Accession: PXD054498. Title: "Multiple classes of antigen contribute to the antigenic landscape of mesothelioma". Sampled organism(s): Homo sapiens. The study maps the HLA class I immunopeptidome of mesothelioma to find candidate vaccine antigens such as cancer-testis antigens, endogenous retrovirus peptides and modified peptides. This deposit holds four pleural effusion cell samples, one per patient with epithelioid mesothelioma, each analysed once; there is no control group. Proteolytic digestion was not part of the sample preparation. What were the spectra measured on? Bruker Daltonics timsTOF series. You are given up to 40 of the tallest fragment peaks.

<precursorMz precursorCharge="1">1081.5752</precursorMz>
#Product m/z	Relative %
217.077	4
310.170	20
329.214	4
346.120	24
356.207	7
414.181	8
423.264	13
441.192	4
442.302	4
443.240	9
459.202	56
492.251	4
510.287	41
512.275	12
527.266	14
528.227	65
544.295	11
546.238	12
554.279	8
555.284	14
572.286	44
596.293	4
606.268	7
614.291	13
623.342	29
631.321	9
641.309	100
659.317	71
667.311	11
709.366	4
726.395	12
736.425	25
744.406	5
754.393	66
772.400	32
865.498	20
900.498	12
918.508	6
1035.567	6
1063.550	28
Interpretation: SEELLSLKY - 99%
Mods: none; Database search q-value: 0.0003; Protein: Protein C-ets-1 (ETS1, P14921); Position in protein: 193-201; Protein's organism: Homo sapiens; Observed mass: 1080.568 Da; Order not shown by the fragments: S1-E2
Ion assignments:
641.309	b6-H2O
659.317	b6
754.393	b7-H2O
459.202	b4
572.286	b5
510.287	y4
772.400	b7
1063.550	precursor-H2O
346.120	b3
310.170	y2
865.498	y7
900.498	b8
544.295	a5
631.321	a6
443.240	int ELLS
554.279	b5-H2O
744.406	a7
441.192	b4-H2O
329.214	int SLK
217.077	b2
442.302	int LSLK